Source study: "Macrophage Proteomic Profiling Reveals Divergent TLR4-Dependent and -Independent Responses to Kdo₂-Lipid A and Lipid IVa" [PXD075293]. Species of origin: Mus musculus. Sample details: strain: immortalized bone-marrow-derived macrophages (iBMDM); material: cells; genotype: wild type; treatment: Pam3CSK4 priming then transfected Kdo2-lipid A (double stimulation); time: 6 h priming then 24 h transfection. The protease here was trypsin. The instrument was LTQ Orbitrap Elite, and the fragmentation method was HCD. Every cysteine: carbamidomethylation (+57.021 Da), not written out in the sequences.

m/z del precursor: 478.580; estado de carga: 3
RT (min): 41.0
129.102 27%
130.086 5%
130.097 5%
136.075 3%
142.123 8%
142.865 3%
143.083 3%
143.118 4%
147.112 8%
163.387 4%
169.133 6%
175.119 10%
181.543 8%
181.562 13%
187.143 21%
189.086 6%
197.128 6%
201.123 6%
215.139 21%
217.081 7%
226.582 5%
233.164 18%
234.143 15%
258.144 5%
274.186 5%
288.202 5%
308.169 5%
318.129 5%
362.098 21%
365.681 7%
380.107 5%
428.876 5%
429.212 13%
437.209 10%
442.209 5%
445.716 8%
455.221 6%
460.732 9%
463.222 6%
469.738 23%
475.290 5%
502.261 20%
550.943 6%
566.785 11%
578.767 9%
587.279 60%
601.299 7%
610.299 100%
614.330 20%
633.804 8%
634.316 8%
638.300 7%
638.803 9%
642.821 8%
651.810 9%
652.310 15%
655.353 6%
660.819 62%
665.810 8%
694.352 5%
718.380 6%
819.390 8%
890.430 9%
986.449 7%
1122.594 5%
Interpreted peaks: 147.112: y1 +K | 234.143: y2 +S | 634.316: y5 +RDE | 819.390: y7 +NA | 890.430: y8 +A | 445.716: y8(2+) | 502.261: y9(2+) +L | 566.785: y10(2+) +E | 610.299: y11(2+) +S | 660.819: y12(2+) +T | 215.139: b2 +LT | 129.102: y1-18 | 130.086: y1-17 | 437.209: y8-17(2+) | 601.299: y11-18(2+) | 651.810: y12-18(2+) | 652.310: y12-17(2+) | 197.128: b2-18 | 187.143: a2 | 189.086: internal-TS | 217.081: internal-SE | 318.129: internal-TSE
Candidates:
  LTSELANARDESK	99%
Formula: C58H100N18O24; Matched intensity: 50%; Cleavages seen: 9 of 12; Precursor neutral mass: 1432.718 Da; Cleavage: one end was not made by the enzyme